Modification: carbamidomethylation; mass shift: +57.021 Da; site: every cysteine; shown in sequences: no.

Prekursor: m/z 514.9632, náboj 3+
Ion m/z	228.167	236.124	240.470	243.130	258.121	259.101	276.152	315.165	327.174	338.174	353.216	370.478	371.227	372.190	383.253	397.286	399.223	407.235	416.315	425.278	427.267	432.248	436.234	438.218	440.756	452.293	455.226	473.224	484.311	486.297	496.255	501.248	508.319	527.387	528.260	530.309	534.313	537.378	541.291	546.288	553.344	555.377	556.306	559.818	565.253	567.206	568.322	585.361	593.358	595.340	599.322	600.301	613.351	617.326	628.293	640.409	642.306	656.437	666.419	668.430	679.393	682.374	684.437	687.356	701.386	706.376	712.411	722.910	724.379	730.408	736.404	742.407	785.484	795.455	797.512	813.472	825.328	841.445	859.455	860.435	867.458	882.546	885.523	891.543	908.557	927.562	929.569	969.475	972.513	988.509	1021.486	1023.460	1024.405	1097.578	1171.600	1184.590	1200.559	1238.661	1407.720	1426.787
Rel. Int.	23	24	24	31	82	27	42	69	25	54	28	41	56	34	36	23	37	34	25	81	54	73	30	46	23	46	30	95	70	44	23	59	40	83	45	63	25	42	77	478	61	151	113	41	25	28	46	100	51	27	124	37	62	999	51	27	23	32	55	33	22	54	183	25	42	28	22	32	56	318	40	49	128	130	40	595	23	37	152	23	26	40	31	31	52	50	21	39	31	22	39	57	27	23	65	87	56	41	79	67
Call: VKLTLEEIANGVEK
Estimated confidence: 99%
Calculated mass: 1541.8665 Da | Precursor mass error: +0.8 ppm | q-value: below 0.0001 | Protein match: Chaperone protein DnaJ (dnaJ, A0A1M5JP39)
Explained peaks:
276.152 y2 +EK
432.248 y4 +GV
546.288 y5 +N
617.326 y6 +A
730.408 y7 +I
859.455 y8 +E
988.509 y9 +E
228.167 b2 +VK
555.377 b5 +LTL
684.437 b6 +E
813.472 b7 +E
407.235 b7²⁺
599.322 y6-H2O
600.301 y6-NH3
712.411 y7-H2O
841.445 y8-H2O
1426.787 y13-NH3
425.278 b4-NH3
537.378 b5-H2O
666.419 b6-H2O
795.455 b7-H2O
908.557 b8-H2O
656.437 a6
473.224 TLEE internal

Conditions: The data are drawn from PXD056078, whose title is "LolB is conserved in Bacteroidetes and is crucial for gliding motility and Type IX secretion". The analysed material came from Flavobacterium johnsoniae. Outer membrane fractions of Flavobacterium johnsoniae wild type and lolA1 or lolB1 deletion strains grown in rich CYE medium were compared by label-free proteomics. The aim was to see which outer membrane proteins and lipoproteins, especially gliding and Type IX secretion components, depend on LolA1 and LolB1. The digestion used trypsin. The data come from timsTOF Pro.